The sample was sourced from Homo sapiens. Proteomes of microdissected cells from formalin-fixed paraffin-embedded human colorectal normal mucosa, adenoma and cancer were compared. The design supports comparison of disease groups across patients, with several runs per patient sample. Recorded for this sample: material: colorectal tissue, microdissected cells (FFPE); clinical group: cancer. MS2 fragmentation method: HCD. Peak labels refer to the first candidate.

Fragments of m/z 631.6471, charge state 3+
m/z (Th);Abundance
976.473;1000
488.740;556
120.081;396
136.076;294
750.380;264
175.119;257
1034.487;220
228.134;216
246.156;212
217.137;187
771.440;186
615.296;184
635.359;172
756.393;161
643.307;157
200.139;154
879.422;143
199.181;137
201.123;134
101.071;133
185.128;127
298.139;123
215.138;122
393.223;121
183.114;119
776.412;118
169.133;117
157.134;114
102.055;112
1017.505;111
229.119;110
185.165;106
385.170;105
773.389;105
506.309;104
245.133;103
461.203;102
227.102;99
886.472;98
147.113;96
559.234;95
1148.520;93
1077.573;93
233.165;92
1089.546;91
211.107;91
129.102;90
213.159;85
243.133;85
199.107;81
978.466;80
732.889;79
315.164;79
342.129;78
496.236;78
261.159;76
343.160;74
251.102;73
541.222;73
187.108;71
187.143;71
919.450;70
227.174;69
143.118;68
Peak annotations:
y8: 976.473
y8++: 488.740
imm. F: 120.081
y6: 750.380
y1: 175.119
internal VQ: 228.134
y2: 246.156
internal VQ-CO: 200.139
y7: 879.422
imm. Q: 101.071
b3-H2O: 298.139
internal EL-CO: 215.138
y3: 393.223
a1: 102.055
b4-H2O: 385.170
y4: 506.309
internal PE: 227.102
b6-H2O: 559.234
internal LF-CO: 233.165
internal EL: 243.133
internal PE-CO: 199.107
internal SVQ: 315.164
internal PED: 342.129
internal LF: 261.159
internal SV: 187.108
Peptide: ESVSSSVQLPEDELFAR
Confidence in the match: near certain, 98%
Molecular formula: C81H129N21O31 | Theoretical neutral mass: 1891.9163 Da | Error: +1.7 ppm | Matched intensity: 51% | Cleavages seen: 7 of 16 | Source protein: Ubiquitin carboxyl-terminal hydrolase 9X (USP9X, Q93008) | Protein positions: 194-210 | Organism: Homo sapiens | Order not shown by the fragments: E1-L9, D12-E13